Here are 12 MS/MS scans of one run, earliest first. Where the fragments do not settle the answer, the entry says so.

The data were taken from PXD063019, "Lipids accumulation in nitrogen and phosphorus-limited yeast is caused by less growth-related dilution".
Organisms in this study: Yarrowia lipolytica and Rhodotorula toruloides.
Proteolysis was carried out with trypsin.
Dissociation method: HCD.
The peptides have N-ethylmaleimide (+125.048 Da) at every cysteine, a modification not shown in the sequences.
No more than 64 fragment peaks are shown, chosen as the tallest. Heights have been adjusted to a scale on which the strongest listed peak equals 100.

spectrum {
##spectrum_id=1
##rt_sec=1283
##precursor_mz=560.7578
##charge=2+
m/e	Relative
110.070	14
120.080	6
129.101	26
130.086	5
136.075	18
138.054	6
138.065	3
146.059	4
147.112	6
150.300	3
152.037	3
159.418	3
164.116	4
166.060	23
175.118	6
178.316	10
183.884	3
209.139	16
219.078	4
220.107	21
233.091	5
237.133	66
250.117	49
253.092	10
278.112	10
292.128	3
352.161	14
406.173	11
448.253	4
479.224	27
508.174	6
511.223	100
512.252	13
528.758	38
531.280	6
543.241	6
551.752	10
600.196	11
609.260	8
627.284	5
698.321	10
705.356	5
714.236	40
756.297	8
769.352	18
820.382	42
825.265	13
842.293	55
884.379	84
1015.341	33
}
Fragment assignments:
imm(H): 110.070
imm(F): 120.080
y1-H2O: 129.101
y1-NH3: 130.086
y1: 147.112
a2: 209.139
b2: 237.133
internal HD: 253.092
b3: 352.161
y4-CH4SO: 448.253
y9-CH4SO 2+: 479.224
y9 2+: 511.223
y4: 512.252
precursor-CH4SO 2+: 528.758
precursor-H2O 2+: 551.752
b6: 609.260
y5: 627.284
y6: 698.321
y7-CH4SO: 705.356
b7: 756.297
y7: 769.352
y8-CH4SO: 820.382
y8: 884.379
Best match: VHDAADM(+15.99)FAK
Match probability: 99%
Not ruled out: none in contention

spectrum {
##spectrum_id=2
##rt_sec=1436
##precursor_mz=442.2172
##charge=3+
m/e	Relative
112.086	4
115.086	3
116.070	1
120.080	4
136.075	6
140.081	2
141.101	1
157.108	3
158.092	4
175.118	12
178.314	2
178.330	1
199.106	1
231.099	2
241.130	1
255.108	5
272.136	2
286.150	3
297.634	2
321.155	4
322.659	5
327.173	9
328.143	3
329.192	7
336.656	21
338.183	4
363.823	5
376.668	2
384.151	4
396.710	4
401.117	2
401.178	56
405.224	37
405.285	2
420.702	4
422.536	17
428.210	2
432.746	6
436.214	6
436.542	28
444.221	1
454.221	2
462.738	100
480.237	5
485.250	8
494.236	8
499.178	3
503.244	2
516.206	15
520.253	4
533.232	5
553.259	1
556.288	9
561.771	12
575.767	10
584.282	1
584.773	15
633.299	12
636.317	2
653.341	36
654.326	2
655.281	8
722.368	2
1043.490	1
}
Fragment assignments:
imm(R-NH3): 112.086
imm(F): 120.080
imm(Y): 136.075
y1-H2O: 157.108
y1-NH3: 158.092
y1: 175.118
internal DR: 272.136
b2: 286.150
y2-NH3: 321.155
y5 2+: 327.173
b5-NH3 2+: 328.143
b5 2+: 336.656
y2: 338.183
b6-NH3 2+: 376.668
b3-NH3: 384.151
y6-NH3 2+: 396.710
b3: 401.178
y6 2+: 405.224
b7 2+: 420.702
precursor-H2O 3+: 436.214
precursor-NH3 3+: 436.542
y7-NH3 2+: 454.221
y7 2+: 462.738
y3: 485.250
b8 2+: 494.236
b4-NH3: 499.178
b4: 516.206
y8 2+: 520.253
y4: 556.288
b9 2+: 575.767
y9 2+: 584.773
y5-NH3: 636.317
y5: 653.341
b5-NH3: 655.281
Best match: REDDRPAFYR
Match probability: 99%
Not ruled out: none in contention

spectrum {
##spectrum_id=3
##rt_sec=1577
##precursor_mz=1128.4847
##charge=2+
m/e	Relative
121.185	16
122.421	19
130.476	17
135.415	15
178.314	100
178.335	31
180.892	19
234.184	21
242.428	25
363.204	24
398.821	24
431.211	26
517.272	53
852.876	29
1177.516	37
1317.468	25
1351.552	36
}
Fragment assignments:
y5: 517.272
y19 2+: 852.876
y13: 1177.516
y15: 1351.552
Best match: AETYSPANASSGGEGDSSAPASSR
Match probability: 60%
Not ruled out: anything else (40%)

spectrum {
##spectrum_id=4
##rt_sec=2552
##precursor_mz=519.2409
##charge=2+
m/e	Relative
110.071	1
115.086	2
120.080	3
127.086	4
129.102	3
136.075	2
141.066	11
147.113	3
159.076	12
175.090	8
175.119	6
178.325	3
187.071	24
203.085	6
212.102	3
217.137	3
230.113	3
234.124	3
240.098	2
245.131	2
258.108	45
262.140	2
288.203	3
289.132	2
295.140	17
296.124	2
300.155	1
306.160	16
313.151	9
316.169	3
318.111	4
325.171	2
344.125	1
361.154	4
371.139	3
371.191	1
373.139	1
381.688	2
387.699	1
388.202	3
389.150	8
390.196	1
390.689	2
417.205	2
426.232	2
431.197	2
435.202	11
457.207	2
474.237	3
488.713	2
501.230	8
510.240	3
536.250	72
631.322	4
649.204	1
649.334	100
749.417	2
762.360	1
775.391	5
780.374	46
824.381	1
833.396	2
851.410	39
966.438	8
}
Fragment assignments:
a2: 159.076
internal AM-CO: 175.090
y1: 175.119
b2: 187.071
internal AM: 203.085
internal ML-CO: 217.137
a3: 230.113
b3-H2O: 240.098
internal ML: 245.131
b3: 258.108
y2-NH3: 289.132
y2: 306.160
y5-H2O 2+: 316.169
internal DAM: 318.111
y5 2+: 325.171
a4: 361.154
b4-H2O: 371.139
y6-H2O 2+: 381.688
b4: 389.150
y6 2+: 390.689
y7-H2O 2+: 417.205
internal DAML: 431.197
y3: 435.202
precursor-H2O 2+: 510.240
y4: 536.250
y5-H2O: 631.322
y5: 649.334
y6-H2O: 762.360
y6: 780.374
y7-H2O: 833.396
y7: 851.410
y8: 966.438
Best match: ADAMLTEMR
Match probability: 99%
Not ruled out: none in contention

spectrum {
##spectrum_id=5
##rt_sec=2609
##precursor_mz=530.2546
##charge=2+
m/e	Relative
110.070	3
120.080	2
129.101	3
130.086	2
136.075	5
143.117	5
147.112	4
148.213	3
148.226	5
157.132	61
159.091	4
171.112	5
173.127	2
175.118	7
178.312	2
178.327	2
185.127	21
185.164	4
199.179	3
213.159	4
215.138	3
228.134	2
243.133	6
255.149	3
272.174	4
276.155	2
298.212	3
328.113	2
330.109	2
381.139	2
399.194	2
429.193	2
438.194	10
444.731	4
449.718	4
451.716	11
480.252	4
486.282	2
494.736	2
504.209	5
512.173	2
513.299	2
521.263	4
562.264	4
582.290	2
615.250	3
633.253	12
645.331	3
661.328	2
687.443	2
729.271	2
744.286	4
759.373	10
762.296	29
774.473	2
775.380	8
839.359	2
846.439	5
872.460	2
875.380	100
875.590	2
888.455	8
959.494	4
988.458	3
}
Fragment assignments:
y1-H2O: 129.101
y1-NH3: 130.086
y1: 147.112
a2: 157.132
b2: 185.127
internal LE-CO: 215.138
internal LE: 243.133
y2: 276.155
b3: 298.212
y6-H2O 2+: 429.193
y6 2+: 438.194
y7 2+: 494.736
y3: 504.209
y4: 633.253
y5-H2O: 744.286
y5: 762.296
y6: 875.380
y7: 988.458
Best match: AILEECEK
Match probability: 99%
Not ruled out: none in contention

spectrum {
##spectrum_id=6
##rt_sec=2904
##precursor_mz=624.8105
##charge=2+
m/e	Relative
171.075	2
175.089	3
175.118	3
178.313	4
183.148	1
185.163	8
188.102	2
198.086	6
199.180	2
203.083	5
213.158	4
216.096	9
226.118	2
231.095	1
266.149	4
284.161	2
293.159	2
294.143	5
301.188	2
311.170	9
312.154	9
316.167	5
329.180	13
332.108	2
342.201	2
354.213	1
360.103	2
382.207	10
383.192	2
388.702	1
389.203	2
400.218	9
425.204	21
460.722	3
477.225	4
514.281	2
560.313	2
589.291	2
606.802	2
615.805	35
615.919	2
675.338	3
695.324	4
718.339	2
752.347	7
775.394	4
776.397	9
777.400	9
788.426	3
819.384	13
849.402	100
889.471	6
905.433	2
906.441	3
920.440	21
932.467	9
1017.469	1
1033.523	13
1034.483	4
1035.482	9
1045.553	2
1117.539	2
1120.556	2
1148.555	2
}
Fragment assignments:
y1: 175.118
a2: 188.102
b2-H2O: 198.086
b2: 216.096
internal APG: 226.118
a3: 301.188
b3-H2O: 311.170
b3-NH3: 312.154
b3: 329.180
b4-H2O: 382.207
b4-NH3: 383.192
b4: 400.218
y9 2+: 425.204
y10 2+: 460.722
y5: 477.225
precursor-H2O 2+: 615.805
y7: 695.324
y8: 752.347
y9: 849.402
y10: 920.440
y11: 1033.523
y12: 1120.556
Best match: QSLAPGAFGGGMR
Match probability: 99%
Not ruled out: none in contention

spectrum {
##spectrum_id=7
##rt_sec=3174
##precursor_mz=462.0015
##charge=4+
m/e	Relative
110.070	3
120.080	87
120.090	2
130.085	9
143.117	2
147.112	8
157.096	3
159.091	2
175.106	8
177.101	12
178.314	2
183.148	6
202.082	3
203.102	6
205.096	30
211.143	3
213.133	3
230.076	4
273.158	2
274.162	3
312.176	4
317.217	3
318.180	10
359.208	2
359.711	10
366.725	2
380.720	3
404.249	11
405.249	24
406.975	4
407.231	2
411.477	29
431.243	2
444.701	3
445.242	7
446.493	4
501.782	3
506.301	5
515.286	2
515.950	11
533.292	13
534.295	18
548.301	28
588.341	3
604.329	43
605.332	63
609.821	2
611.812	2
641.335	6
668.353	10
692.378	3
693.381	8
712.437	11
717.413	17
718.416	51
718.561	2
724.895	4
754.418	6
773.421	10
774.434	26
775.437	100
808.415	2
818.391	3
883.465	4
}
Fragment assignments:
imm(H): 110.070
a2: 175.106
b2: 203.102
y3 2+: 213.133
y2: 312.176
y14 4+: 411.477
y13 3+: 515.950
y14 3+: 548.301
y10 2+: 611.812
y5: 641.335
y11 2+: 668.353
y12 2+: 724.895
y6: 754.418
y13 2+: 773.421
y7: 883.465
Best match: TTPPILTTHELSEIHR
Match probability: 90%
Not ruled out: none in contention

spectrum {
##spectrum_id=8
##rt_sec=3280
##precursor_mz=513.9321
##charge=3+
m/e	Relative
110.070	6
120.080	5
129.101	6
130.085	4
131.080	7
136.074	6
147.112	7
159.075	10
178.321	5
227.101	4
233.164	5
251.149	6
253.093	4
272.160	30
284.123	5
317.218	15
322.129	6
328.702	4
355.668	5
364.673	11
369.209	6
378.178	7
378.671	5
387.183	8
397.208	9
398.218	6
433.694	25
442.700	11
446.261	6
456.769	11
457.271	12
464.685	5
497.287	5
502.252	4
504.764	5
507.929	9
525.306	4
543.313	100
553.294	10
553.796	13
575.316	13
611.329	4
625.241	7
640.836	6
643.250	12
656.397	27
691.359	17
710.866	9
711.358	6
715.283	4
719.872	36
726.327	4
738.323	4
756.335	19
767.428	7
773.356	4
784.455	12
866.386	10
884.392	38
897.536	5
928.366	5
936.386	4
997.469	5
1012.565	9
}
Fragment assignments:
imm(H): 110.070
y1-H2O: 129.101
y1-NH3: 130.085
a2: 131.080
y1: 147.112
b2: 159.075
internal PE: 227.101
internal HD: 253.093
y5 2+: 272.160
internal PEG: 284.123
y3: 317.218
b6 2+: 322.129
y6 2+: 328.702
b7 2+: 378.671
internal LPEG: 397.208
b8-H2O 2+: 433.694
b8 2+: 442.700
y4: 446.261
precursor-H2O 3+: 507.929
y5-H2O: 525.306
y5: 543.313
y10 2+: 575.316
b6-H2O: 625.241
y11 2+: 640.836
b6: 643.250
y6: 656.397
y12 2+: 691.359
y13-H2O 2+: 710.866
y13-NH3 2+: 711.358
y13 2+: 719.872
b7-H2O: 738.323
b7: 756.335
y7-NH3: 767.428
y7: 784.455
b8-H2O: 866.386
b8: 884.392
y8: 897.536
b9: 997.469
y9: 1012.565
Best match: TGTMHDIQLPEGLK
Match probability: 99%
Not ruled out: none in contention

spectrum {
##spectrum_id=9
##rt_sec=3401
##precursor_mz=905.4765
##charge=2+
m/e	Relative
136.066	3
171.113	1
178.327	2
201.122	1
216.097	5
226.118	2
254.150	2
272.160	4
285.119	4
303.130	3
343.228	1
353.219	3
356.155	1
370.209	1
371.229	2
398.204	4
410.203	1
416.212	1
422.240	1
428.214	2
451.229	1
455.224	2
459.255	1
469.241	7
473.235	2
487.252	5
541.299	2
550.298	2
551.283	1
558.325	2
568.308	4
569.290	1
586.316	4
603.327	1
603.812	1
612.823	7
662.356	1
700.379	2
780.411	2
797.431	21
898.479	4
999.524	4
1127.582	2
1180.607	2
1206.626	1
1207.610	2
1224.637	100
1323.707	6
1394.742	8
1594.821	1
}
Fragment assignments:
internal AV: 171.113
internal SI: 201.122
b2: 216.097
internal PQ: 226.118
internal SIA-H2O: 254.150
internal SIA: 272.160
b3-H2O: 285.119
b3: 303.130
internal SIAV: 371.229
b4-H2O: 398.204
b4: 416.212
internal PQTT: 428.214
a5: 459.255
b5-H2O: 469.241
b5: 487.252
a6: 558.325
b6-H2O: 568.308
b6-NH3: 569.290
b6: 586.316
y5: 603.327
y11-H2O 2+: 603.812
y11 2+: 612.823
y12 2+: 662.356
y6: 700.379
y7-NH3: 780.411
y7: 797.431
y8: 898.479
y9: 999.524
y10: 1127.582
y11-H2O: 1206.626
y11: 1224.637
y12: 1323.707
y13: 1394.742
Best match: SQSIAVPQTTPPPPSFR
Match probability: 99%
Not ruled out: none in contention

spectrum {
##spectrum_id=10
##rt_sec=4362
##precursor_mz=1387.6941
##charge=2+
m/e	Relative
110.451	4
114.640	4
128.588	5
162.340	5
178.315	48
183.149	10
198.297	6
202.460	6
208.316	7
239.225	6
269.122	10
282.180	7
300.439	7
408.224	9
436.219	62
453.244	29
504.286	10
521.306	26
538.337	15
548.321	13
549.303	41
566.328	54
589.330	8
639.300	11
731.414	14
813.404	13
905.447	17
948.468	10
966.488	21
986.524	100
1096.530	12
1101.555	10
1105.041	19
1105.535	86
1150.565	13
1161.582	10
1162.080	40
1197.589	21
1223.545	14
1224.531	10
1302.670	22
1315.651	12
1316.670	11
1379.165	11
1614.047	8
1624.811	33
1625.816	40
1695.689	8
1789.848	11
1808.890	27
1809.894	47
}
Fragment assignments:
b3: 269.122
internal PIA: 282.180
b5-NH3: 436.219
b5: 453.244
a6: 538.337
b6-H2O: 548.321
b6-NH3: 549.303
b6: 566.328
y5: 589.330
internal PPDTLD: 639.300
y7: 731.414
b10-H2O: 948.468
b10: 966.488
y10: 986.524
y22-NH3 2+: 1096.530
y11: 1101.555
y22 2+: 1105.041
b12: 1150.565
y23 2+: 1161.582
y12-NH3: 1197.589
precursor-NH3 2+: 1379.165
y16: 1624.811
y16 isotope: 1625.816
y18: 1808.890
y18 isotope: 1809.894
Best match: NGPIALPDSTPSPPDTLDPSAAASNLQK
Match probability: 90%
Not ruled out: none in contention

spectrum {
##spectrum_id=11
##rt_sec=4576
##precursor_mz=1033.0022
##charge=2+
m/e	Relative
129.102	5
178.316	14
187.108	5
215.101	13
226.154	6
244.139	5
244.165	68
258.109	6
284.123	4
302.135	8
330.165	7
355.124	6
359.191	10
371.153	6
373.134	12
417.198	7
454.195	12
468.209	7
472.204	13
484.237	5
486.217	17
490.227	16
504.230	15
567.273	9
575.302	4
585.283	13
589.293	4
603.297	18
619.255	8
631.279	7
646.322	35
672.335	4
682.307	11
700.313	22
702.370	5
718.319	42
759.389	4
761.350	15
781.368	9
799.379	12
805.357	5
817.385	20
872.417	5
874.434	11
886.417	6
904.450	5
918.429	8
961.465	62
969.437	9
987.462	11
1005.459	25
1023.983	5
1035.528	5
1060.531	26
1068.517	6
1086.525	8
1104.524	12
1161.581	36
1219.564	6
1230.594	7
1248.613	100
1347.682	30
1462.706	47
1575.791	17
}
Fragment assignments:
y1-H2O: 129.102
a2: 187.108
b2: 215.101
y2-H2O: 226.154
y2: 244.165
b3-H2O: 284.123
b3: 302.135
internal TLD: 330.165
y3: 359.191
b4-H2O: 371.153
internal STLD: 417.198
b5-H2O: 472.204
y4: 490.227
a6: 575.302
b6-H2O: 585.283
y5: 589.293
b6: 603.297
y6: 646.322
b7-H2O: 700.313
b7: 718.319
y7: 761.350
b8-H2O: 799.379
b8: 817.385
y8: 874.434
b9-H2O: 886.417
y9: 961.465
b10-H2O: 987.462
b10: 1005.459
precursor-H2O 2+: 1023.983
y10: 1060.531
b11-H2O: 1086.525
b11: 1104.524
y11: 1161.581
y12-H2O: 1230.594
y12: 1248.613
y13: 1347.682
y14: 1462.706
b16: 1575.791
Best match: VDSSTLDVSTVSLDGVMDPK
Match probability: 99%
Not ruled out: none in contention

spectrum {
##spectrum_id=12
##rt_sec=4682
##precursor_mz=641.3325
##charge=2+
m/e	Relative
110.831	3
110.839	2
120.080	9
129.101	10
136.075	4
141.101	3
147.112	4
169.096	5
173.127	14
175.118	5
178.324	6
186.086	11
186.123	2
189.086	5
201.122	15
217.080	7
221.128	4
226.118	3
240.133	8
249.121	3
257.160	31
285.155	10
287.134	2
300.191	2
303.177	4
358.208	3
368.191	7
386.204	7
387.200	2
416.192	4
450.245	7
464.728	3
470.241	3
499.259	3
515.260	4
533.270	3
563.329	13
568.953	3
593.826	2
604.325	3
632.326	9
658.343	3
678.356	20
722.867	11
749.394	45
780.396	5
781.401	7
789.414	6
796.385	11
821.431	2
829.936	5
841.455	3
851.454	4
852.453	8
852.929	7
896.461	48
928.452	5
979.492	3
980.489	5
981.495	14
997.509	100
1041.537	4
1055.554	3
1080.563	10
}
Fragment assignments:
imm(F): 120.080
internal VT-CO: 173.127
y1: 175.118
b3: 186.086
internal VT: 201.122
internal TF-CO: 221.128
internal TF: 249.121
a4: 257.160
b4: 285.155
y2: 303.177
a5: 358.208
b5-H2O: 368.191
b5: 386.204
y3: 450.245
y8 2+: 499.259
b6-H2O: 515.260
b6: 533.270
y4: 563.329
precursor-H2O 2+: 632.326
y5: 678.356
y6: 749.394
y7: 896.461
b10: 979.492
y8-NH3: 980.489
y8: 997.509
Best match: AGGVTFADLFQR
Match probability: 99%
Not ruled out: none in contention